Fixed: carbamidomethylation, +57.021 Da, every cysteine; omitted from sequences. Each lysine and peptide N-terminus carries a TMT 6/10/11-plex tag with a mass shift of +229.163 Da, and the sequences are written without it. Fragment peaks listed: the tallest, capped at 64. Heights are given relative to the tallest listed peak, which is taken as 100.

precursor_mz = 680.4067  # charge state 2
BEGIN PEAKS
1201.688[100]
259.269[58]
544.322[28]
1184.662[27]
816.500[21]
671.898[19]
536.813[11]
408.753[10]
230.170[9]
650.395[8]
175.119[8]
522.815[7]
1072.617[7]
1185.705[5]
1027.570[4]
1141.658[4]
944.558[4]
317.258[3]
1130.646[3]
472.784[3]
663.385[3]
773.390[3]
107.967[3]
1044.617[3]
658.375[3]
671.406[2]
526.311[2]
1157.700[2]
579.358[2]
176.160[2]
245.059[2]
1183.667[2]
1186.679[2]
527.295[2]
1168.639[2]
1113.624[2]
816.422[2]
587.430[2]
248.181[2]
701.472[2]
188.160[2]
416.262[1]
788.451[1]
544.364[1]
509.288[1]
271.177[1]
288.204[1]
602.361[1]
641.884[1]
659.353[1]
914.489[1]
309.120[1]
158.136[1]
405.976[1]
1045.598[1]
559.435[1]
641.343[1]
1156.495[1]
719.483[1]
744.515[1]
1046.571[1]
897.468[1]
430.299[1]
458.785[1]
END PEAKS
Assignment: KNDQQIR - 0.99
Formula: C52[13C]8H104N16[15N]2O17
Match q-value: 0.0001
Protein's organism: Bacillus subtilis
Observed mass: 1358.799 Da
Order not shown by the fragments: none
Matched peaks: 175.119: y1+, 230.170: tag ion, 271.177: y2-NH3+, 288.204: y2+, 416.262: y3+, 472.784: b4++, 526.311: y4-H2O+, 527.295: y4-NH3+, 536.813: b5++, 544.322: y4+, 559.435: a1+, 587.430: b1+, 641.343: y5-H2O+, 659.353: y5+, 671.406: parent-H2O++, 671.898: parent-NH3++, 701.472: b2+, 773.390: y6+, 816.500: b3+, 944.558: b4+, 1044.617: a5+, 1072.617: b5+, 1157.700: a6+, 1185.705: b6+

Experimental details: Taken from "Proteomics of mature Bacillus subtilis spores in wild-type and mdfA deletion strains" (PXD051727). The specimen is from Bacillus subtilis PY79. Spores lysed in 8 M urea, reduced with TCEP, alkylated with chloroacetamide, digested with LysC and trypsin, C18 desalted, TMT10plex labelled, high-pH reversed-phase fractionated into 8 fractions; nano-UPLC C18 with Orbitrap Fusion Lumos HCD data-dependent acquisition. Digestion protease: trypsin.